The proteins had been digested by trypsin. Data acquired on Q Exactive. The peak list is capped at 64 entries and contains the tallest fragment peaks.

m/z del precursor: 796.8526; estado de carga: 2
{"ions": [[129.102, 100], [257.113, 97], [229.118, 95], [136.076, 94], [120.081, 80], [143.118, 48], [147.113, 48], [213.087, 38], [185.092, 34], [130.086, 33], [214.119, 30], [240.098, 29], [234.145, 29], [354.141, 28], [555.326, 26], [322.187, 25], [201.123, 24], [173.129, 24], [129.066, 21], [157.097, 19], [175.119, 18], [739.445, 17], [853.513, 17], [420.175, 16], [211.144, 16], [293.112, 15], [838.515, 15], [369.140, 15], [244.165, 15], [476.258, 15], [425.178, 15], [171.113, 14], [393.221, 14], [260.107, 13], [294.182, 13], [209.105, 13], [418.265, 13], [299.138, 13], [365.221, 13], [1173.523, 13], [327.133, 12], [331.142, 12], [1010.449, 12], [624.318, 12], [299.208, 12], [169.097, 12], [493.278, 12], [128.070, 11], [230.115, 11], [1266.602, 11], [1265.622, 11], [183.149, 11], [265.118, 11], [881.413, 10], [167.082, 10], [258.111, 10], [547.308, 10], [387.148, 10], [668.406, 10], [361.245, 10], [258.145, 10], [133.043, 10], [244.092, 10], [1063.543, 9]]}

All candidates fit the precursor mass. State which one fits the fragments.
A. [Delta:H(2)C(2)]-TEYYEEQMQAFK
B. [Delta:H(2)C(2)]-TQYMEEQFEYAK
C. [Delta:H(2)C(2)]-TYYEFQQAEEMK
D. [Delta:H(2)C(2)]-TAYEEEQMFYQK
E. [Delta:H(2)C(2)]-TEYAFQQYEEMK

Answer: A

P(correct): 0.85
Identified fragments: y1 (147.11), y2 (294.18), y3 (365.22), y4 (493.28), y5 (624.32), y7 (881.41), y8 (1010.45), y9 (1173.52), b1 (128.07), b2 (257.11), b3 (420.18), y1-H2O (129.10), y1-NH3 (130.09), y4-NH3 (476.26), a2 (229.12), int. MQA (331.14), int. EEQ-H2O (369.14), int. EEQ (387.15), immonium F (120.08), immonium Y (136.08)